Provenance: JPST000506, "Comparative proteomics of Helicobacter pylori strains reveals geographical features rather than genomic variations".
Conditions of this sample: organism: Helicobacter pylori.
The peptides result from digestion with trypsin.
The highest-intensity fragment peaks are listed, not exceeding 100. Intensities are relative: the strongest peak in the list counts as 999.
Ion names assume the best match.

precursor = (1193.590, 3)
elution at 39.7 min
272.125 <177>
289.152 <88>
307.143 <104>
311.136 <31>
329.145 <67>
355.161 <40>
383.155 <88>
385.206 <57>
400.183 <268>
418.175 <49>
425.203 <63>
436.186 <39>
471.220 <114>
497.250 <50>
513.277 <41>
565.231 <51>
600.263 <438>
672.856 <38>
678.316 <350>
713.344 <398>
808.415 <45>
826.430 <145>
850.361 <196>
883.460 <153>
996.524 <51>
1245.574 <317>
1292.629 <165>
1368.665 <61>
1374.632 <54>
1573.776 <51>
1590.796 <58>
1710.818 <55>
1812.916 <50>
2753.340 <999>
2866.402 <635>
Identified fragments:
m/z 307.143: y2
m/z 436.186: y3
m/z 565.231: y4
m/z 678.316: y5
m/z 850.361: y7
m/z 1245.574: y11
m/z 1573.776: y14
m/z 1710.818: y15
m/z 2753.340: y25
m/z 2866.402: y26
m/z 272.125: b3
m/z 400.183: b4
m/z 471.220: b5
m/z 600.263: b6
m/z 713.344: b7
m/z 826.430: b8
m/z 883.460: b9
m/z 996.524: b10
m/z 418.175: y3-18
m/z 1368.665: y25-17^2
m/z 383.155: b4-17
m/z 808.415: b8-18
m/z 1590.796: b16-17
m/z 311.136: int. EAQ-18
m/z 329.145: int. EAQ
Potential peptides:
1) AEAQAEILGLAQQVANNFHSIQGPIQGDLEEC(+57.02)K, probability 0.99
Molecular formula: C153H244N44O53S
Calculated monoisotopic mass: 3577.7471 Da
Matched intensity: 88%
Bonds covered: 16 of 32
Taxon: Helicobacter pylori
Neutral mass: 3577.748 Da